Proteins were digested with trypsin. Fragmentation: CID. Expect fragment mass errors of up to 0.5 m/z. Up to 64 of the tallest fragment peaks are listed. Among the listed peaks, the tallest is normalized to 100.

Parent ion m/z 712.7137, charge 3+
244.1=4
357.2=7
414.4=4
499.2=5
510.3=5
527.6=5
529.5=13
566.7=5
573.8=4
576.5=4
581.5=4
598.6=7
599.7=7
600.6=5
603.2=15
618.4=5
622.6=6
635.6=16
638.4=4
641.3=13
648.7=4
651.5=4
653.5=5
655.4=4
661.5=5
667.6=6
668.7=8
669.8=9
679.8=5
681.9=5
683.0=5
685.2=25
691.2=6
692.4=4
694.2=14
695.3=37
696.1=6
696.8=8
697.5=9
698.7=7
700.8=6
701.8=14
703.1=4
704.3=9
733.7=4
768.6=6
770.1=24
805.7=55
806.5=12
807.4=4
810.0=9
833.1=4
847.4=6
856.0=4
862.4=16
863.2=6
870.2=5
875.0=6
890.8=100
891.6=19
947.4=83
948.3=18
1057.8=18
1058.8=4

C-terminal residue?
Lysine, written K.

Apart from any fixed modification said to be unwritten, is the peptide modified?
None.

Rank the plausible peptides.
DQLGLAVAVANDAHITALSEK
Chance of being right: 0.99

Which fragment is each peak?
b2 at 244.1; b3 at 357.2; b4 at 414.4; b5-NH3 at 510.3; y12(2+) at 635.6; y13(2+) at 685.2; b7 at 697.5; y15(2+) at 770.1; y16(2+) at 805.7; y17(2+) at 862.4; y18(2+) at 890.8; y19(2+) at 947.4

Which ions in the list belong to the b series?
b2, b3, b4 and b7.

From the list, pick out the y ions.
y12, y13, y15, y16, y17, y18 and y19.